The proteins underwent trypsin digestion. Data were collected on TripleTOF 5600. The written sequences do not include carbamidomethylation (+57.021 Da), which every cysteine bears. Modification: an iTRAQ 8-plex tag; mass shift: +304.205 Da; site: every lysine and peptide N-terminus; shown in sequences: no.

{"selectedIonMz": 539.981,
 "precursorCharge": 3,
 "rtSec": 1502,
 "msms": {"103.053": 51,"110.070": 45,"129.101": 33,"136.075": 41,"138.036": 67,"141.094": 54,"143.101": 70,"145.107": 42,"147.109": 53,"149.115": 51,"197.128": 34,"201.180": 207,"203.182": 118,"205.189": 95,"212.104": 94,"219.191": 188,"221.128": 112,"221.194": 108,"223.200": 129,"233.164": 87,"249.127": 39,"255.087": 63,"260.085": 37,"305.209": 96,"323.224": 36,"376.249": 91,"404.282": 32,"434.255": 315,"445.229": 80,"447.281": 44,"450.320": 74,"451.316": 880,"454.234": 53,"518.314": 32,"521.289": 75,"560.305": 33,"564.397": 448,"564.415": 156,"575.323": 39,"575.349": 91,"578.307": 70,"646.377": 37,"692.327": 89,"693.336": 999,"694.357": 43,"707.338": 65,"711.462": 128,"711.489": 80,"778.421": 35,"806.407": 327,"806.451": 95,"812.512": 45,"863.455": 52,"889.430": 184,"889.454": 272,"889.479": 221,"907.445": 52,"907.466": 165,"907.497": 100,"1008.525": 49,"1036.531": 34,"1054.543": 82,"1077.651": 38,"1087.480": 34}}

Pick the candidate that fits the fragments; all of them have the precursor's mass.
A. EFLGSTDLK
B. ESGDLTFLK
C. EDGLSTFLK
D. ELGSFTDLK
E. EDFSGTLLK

B fits best. b and y ions that find a matching peak: 4 for A, 11 for B, 8 for C, 4 for D and 4 for E.

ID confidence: 99%
Assignments: {"b4": 693.34, "y1": 451.32, "y2": 564.40, "b5": 806.41, "b1": 434.26, "b6-H2O": 889.45, "b6": 907.47, "y3": 711.46, "b7": 1054.54, "b2": 521.29, "b3": 578.31, "y4": 812.51, "int SGD": 260.09, "a5": 778.42, "b7-H2O": 1036.53, "b3-H2O": 560.31}